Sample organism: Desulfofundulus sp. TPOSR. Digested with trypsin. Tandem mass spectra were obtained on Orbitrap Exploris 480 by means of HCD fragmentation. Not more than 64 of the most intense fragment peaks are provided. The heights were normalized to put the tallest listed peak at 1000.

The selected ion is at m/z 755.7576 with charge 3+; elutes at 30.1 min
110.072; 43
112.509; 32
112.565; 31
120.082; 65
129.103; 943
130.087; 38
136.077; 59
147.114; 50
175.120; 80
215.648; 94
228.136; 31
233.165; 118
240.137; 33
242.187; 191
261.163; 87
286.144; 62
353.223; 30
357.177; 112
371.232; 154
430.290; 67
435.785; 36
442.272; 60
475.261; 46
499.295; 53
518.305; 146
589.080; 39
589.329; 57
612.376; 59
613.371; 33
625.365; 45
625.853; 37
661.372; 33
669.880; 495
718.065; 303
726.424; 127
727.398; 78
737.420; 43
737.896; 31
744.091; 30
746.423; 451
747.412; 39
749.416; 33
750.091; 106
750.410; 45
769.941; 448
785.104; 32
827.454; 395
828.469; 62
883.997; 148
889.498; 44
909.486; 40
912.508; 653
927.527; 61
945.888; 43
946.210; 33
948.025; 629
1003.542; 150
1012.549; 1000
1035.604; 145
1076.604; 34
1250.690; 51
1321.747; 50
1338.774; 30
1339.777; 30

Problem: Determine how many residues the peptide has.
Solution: Length: 22 residues.

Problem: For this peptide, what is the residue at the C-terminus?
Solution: Arginine, symbol R.

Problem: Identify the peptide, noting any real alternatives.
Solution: LKEAGLDSLPGGGAEILVDRVR (secure)

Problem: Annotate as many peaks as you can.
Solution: y(1) (175.120) | y(3) (430.290) | y(3) 2+ (215.648) | y(7) 2+ (435.785) | y(13) (1338.774) | y(13) 2+ (669.880) | y(14) 2+ (726.424) | y(15) 2+ (769.941) | y(16) 2+ (827.454) | y(17) 2+ (883.997) | y(18) 2+ (912.508) | y(19) 2+ (948.025) | y(20) 2+ (1012.549) | y(21) 2+ (1076.604) | y(21) 3+ (718.065) | b(2) (242.187) | b(3) (371.232) | b(4) (442.272) | b(5) (499.295) | b(6) (612.376) | b(7) (727.398) | b(9) (927.527) | y(13)-NH3 (1321.747) | y(13)-NH3 2+ (661.372) | y(20)-H2O 2+ (1003.542) | b(3)-H2O (353.223) | b(19)-H2O 2+ (909.486) | parent-NH3 3+ (750.091) | int GLD (286.144) | int AGLD (357.177) | y(13) isotope (1339.777)